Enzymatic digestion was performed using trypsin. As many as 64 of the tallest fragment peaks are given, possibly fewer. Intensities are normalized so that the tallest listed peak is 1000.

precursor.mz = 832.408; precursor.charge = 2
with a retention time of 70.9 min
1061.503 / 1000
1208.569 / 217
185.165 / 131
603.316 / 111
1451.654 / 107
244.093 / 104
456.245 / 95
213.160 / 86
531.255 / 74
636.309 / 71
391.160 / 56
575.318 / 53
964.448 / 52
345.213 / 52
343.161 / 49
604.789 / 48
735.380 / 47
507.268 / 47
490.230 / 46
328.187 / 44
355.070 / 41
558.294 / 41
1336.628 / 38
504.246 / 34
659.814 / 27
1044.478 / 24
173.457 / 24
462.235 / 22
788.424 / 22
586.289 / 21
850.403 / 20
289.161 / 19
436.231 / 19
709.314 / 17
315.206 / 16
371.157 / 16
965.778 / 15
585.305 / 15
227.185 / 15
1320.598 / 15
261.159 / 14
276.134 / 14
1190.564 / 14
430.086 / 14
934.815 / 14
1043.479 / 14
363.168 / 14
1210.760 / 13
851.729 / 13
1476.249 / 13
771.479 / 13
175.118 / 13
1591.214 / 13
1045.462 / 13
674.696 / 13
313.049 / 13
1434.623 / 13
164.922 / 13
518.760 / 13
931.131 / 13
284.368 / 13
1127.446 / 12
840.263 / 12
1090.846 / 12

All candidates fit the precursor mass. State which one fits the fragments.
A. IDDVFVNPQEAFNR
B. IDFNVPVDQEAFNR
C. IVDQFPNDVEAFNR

Choice C (IVDQFPNDVEAFNR).

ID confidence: 99%
What each peak is:
  175.118 y1 +R
  289.161 y2 +N
  436.231 y3 +F
  507.268 y4 +A
  636.309 y5 +E
  735.380 y6 +V
  850.403 y7 +D
  964.448 y8 +N
  1061.503 y9 +P
  531.255 y9(2+)
  1208.569 y10 +F
  604.789 y10(2+)
  1336.628 y11 +Q
  1451.654 y12 +D
  213.160 b2 +IV
  328.187 b3 +D
  456.245 b4 +Q
  603.316 b5 +F
  1044.478 y9-NH3
  1190.564 y10-H2O
  659.814 y11-H2O(2+)
  1434.623 y12-NH3
  585.305 b5-H2O
  586.289 b5-NH3
  185.165 a2
  575.318 a5
  244.093 int(DQ)
  276.134 int(QF)
  343.161 int(VDQ)
  391.160 int(DQF)
  490.230 int(VDQF)